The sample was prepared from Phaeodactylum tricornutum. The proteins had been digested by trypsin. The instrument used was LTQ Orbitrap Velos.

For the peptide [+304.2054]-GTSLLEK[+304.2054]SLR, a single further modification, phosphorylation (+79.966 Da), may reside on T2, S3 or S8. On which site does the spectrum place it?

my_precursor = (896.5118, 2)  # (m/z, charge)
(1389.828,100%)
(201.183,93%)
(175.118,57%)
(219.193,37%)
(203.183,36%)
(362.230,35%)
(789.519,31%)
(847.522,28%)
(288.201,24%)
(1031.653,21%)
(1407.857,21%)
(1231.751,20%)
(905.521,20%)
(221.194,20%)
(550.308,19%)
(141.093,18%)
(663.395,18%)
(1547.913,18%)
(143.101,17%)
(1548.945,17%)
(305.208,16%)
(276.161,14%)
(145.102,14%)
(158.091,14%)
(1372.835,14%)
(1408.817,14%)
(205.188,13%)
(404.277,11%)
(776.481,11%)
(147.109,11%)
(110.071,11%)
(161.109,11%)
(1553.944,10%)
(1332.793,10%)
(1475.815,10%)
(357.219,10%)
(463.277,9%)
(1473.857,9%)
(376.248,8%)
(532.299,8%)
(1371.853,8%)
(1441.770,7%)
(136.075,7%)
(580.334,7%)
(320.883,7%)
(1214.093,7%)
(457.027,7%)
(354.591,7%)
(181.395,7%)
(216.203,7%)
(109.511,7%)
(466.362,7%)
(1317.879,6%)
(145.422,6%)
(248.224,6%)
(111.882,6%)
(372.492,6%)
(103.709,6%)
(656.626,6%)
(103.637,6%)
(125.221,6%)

Putting the modification on S8 matches b_3+ at 550.308, b_4+ at 663.395 and b_6+ at 905.521; putting it on S3 does not. Agreement with b_3+ at 550.308, b_4+ at 663.395 and b_6+ at 905.521 is found for S8 but not for T2. Site: S8. Peptide: [+304.2054]-GTSLLEK[+304.2054]S[+79.9663]LR.

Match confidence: 99%
Ion assignments: 158.091 y_1-NH3+, 175.118 y_1+, 288.201 y_2+, 305.208 cleaved tag, 357.219 y_3-H3PO4+, 362.230 b_1+, 463.277 b_2+, 532.299 b_3-H2O+, 550.308 b_3+, 663.395 b_4+, 776.481 b_5+, 789.519 y_4-H3PO4+, 847.522 precursor-H3PO4++, 905.521 b_6+, 1031.653 y_6-H3PO4+, 1231.751 y_8-H3PO4+, 1332.793 y_9-H3PO4+